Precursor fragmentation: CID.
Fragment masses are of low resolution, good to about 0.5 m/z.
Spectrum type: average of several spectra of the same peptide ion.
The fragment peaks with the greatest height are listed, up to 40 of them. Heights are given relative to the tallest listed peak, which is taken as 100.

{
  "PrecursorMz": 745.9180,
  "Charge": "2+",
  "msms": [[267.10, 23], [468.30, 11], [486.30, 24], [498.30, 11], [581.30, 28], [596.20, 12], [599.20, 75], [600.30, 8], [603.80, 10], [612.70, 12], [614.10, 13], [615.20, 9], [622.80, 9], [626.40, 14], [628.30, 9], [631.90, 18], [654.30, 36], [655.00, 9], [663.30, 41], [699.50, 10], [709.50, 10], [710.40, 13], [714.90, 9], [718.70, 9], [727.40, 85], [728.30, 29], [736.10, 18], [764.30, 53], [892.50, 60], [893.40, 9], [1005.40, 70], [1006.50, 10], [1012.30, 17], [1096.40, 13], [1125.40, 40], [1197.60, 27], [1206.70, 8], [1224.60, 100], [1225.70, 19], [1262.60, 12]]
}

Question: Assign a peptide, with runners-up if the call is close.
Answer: VETGVIKPGMIVTF, 99%

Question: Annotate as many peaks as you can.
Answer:
267.10: y2+
468.30: b5-H2O+
486.30: b5+
581.30: b6-H2O+ or y11++
599.20: b6+
600.30: b6+ isotope
631.90: y12++
663.30: b13++
710.40: b7-NH3+
727.40: b7+
728.30: b7+ isotope
764.30: y7+
892.50: y8+
893.40: y8+ isotope
1005.40: y9+
1006.50: y9+ isotope
1012.30: b10+
1125.40: b11+
1206.70: b12-H2O+
1224.60: b12+
1225.70: b12+ isotope
1262.60: y12+

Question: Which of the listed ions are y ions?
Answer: y2, y7, y8, y9 and y12.

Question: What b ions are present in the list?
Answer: b5, b6, b7, b10, b11, b12 and b13.

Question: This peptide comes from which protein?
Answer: Elongation factor 1-alpha-A (tef101, P0CT53), residues 265 to 278; it is shared, with other genes numbering 2.

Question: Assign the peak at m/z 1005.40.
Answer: The annotation at m/z 1005.40 is y9+, which stands for the last 9 residues (IKPGMIVTF), charge 1+.